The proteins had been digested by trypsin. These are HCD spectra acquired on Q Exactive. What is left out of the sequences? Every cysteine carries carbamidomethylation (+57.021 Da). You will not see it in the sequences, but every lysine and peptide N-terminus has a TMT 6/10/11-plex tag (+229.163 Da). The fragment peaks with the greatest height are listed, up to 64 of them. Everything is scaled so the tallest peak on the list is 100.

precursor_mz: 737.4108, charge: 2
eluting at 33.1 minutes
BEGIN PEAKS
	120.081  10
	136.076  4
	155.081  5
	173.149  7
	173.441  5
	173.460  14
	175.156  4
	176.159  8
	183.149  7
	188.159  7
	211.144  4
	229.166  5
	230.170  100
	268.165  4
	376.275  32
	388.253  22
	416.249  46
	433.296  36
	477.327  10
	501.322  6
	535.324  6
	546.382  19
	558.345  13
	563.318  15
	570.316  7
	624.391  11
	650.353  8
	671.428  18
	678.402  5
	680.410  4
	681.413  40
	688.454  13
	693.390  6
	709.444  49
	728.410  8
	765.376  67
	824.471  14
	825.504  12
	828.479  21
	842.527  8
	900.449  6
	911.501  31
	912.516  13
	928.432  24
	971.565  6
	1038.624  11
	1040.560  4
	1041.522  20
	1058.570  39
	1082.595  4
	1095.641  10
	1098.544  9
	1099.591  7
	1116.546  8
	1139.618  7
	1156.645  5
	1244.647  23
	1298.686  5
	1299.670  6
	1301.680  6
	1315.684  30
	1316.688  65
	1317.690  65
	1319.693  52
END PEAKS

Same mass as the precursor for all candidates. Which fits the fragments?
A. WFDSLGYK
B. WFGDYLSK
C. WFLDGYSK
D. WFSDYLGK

WFSDYLGK (D). How many b and y ions does each candidate match? 8 for A, 6 for B, 6 for C and 14 for D.

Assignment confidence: near certain, 99%
Peak assignments: 376.275 (y1), 433.296 (y2), 546.382 (y3), 709.444 (y4), 824.471 (y5), 911.501 (y6), 1058.570 (y7), 416.249 (b1), 563.318 (b2), 650.353 (b3), 765.376 (b4), 928.432 (b5), 1041.522 (b6), 1098.544 (b7), 1040.560 (y7-H2O), 388.253 (a1), 535.324 (a2), 900.449 (a5), 728.410 (precursor-H2O²⁺), 120.081 (Imm-F), 136.076 (Imm-Y), 230.170 (tag ion)